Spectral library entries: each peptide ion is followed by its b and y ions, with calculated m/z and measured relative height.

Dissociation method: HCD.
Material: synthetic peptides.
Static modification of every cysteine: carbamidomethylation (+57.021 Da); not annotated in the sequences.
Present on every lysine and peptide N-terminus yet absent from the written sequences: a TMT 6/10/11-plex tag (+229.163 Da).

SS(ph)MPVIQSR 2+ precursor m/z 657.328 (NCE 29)
175.119 Th, 52 y1
262.151 Th, 20 y2
317.202 Th, 32 b1
390.210 Th, 22 y3
484.201 Th, 54 b2
503.294 Th, 17 y4
615.241 Th, 20 b3
699.415 Th, 98 y6
811.362 Th, 26 b5
830.455 Th, 100 y7
924.446 Th, 23 b6
1052.505 Th, 14 b7

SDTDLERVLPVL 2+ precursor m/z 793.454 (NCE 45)
132.102 Th, 1 y1
231.170 Th, 13 y2
317.202 Th, 13 b1
328.223 Th, 17 y3
432.229 Th, 41 b2
441.307 Th, 3 y4
523.769 Th, 19 b7^2
533.277 Th, 10 b3
573.304 Th, 3 b8^2
629.846 Th, 2 b9^2
648.304 Th, 100 b4
696.477 Th, 8 y6
761.388 Th, 26 b5
825.519 Th, 11 y7
890.430 Th, 19 b6
938.603 Th, 12 y8
1053.630 Th, 1 y9
1154.678 Th, 6 y10

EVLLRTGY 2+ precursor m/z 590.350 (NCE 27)
182.081 Th, 21 y1
239.103 Th, 31 y2
340.150 Th, 26 y3
359.213 Th, 53 b1
420.779 Th, 100 b5^2
458.281 Th, 29 b2
471.303 Th, 23 b6^2
496.251 Th, 8 y4
499.813 Th, 33 b7^2
571.365 Th, 67 b3
609.336 Th, 19 y5
684.449 Th, 58 b4
722.420 Th, 34 y6
821.488 Th, 76 y7

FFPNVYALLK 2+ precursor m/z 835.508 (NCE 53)
376.276 Th, 27 y1
377.239 Th, 100 b1
489.360 Th, 11 y2
524.307 Th, 30 b2
602.444 Th, 3 y3
621.360 Th, 1 b3
673.481 Th, 3 y4
735.403 Th, 13 b4
834.471 Th, 3 b5